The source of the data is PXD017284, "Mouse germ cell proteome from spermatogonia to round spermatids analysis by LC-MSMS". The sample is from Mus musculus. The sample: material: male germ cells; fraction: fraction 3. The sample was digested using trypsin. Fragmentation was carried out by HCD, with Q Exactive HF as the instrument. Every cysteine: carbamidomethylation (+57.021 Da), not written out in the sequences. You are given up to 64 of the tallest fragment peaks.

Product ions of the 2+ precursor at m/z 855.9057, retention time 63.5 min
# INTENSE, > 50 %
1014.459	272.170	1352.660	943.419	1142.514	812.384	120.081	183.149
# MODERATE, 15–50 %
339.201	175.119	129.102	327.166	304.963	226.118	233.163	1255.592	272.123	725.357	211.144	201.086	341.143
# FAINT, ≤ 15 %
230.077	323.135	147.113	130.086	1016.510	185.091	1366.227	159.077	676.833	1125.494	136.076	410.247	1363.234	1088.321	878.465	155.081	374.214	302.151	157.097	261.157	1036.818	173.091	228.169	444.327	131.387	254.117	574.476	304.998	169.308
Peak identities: imm Y at 136.076 | int. SP-CO at 157.097 | int. AS at 159.077 | a2 at 173.091 | y1 at 175.119 | int. PL-CO at 183.149 | int. SP at 185.091 | b2 at 201.086 | int. PL at 211.144 | b3-H2O at 254.117 | b3 at 272.123 | int. AASP at 327.166 | int. PLQ at 339.201 | b4-H2O at 341.143 | y4 at 374.214 | y13 2+ at 676.833 | y7 at 725.357 | y8 at 812.384 | y9 at 943.419 | y10 at 1014.459 | y11-NH3 at 1125.494 | y11 at 1142.514 | y12 at 1255.592 | y13 at 1352.660
Top candidate: EAASPLQAMSSYTAAGR, 0.99
Modifications: none | Elemental formula: C71H115N21O26S | Monoisotopic mass: 1709.8043 Da | Matched intensity: 62% | From protein: Neurolysin, mitochondrial (Nln, Q91YP2) | Residues: 29-45 | Taxon: Mus musculus | Order not fixed by the main ion series: E1-A2, S11-T13, A14-G16